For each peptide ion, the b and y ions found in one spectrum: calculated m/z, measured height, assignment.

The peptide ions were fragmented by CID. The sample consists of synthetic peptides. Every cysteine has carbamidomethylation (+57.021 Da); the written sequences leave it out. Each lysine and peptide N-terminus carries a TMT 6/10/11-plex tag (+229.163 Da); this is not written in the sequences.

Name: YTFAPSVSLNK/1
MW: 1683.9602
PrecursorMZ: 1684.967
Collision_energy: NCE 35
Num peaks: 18
490.319 3 y2
494.281 2 b2
603.403 6 y3
641.350 18 b3
690.435 22 y4
712.387 35 b4
789.503 5 y5
809.440 2 b5
876.535 2 y6
896.472 12 b6
973.588 100 y7
995.540 19 b7
1044.625 27 y8
1082.572 18 b8
1191.693 17 y9
1195.656 10 b9
1292.741 38 y10
1309.699 28 b10

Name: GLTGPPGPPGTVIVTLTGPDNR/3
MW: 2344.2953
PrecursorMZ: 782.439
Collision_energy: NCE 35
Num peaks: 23
289.162 8 y2
400.276 2 b2
486.759 2 y9^2+
501.242 33 y4
543.301 2 y10^2+
558.263 87 y5
643.359 1 y12^2+
655.398 2 b5
659.311 41 y6
720.396 2 y14^2+
768.923 8 y15^2+
772.395 7 y7
809.472 11 b7
873.442 15 y8
894.486 100 y18^2+
906.525 3 b8
972.511 7 y9
973.521 4 y20^2+
1085.595 8 y10
1161.646 2 b11
1260.715 8 b12
1373.799 3 b13
1472.867 1 b14

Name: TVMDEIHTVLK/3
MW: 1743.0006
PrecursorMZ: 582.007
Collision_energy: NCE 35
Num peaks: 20
331.218 2 b1
376.276 45 y1
413.771 24 y5^2+
430.286 2 b2
470.313 29 y6^2+
489.360 100 y2
528.273 58 b7^2+
534.834 15 y7^2+
561.327 14 b3
588.428 45 y3
592.348 3 y8^2+
628.331 31 b9^2+
676.354 59 b4
684.873 28 b10^2+
689.476 80 y4
707.402 1 y10^2+
805.396 81 b5
826.535 7 y5
918.480 81 b6
1055.539 1 b7

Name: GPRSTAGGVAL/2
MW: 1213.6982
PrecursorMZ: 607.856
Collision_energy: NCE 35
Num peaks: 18
203.139 4 y2
287.192 2 b1
364.716 2 b5^2+
400.235 2 b6^2+
428.746 2 b7^2+
457.256 14 b8^2+
506.790 58 b9^2+
540.346 3 b3
542.309 100 b10^2+
588.335 1 y7
728.425 1 b5
799.462 2 b6
831.468 1 y9
856.484 2 b7
913.505 8 b8
928.521 3 y10
1012.574 13 b9
1083.611 4 b10

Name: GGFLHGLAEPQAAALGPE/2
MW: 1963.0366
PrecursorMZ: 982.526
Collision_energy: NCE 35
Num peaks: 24
415.219 4 y4
486.256 4 y5
491.282 4 b3
556.309 5 b9^2+
557.293 4 y6
604.835 7 b10^2+
668.864 9 b11^2+
741.424 14 b5
756.389 4 y8
798.446 4 b6
810.923 2 y16^2+
853.441 25 y9
860.473 100 b16^2+
908.999 14 b17^2+
911.530 18 b7
1111.610 64 b9
1223.627 4 y13
1336.721 7 b11
1360.686 2 y14
1407.758 7 b12
1478.795 12 b13
1549.832 11 b14
1662.917 4 b15
1719.938 5 b16

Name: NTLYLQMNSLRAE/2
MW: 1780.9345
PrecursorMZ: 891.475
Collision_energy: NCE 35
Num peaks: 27
344.213 19 b1
345.182 5 y6^2+
375.199 3 y3
410.703 1 y7^2+
445.261 27 b2
488.283 4 y4
531.274 5 y9^2+
558.345 38 b3
575.315 9 y5
669.348 3 y11^2+
689.358 14 y6
719.872 9 y12^2+
721.408 63 b4
782.429 100 b11^2+
817.948 38 b12^2+
820.398 34 y7
834.492 39 b5
948.457 29 y8
962.551 38 b6
1061.541 34 y9
1093.591 15 b7
1207.634 13 b8
1224.604 41 y10
1294.666 5 b9
1337.688 19 y11
1407.750 4 b10
1438.736 20 y12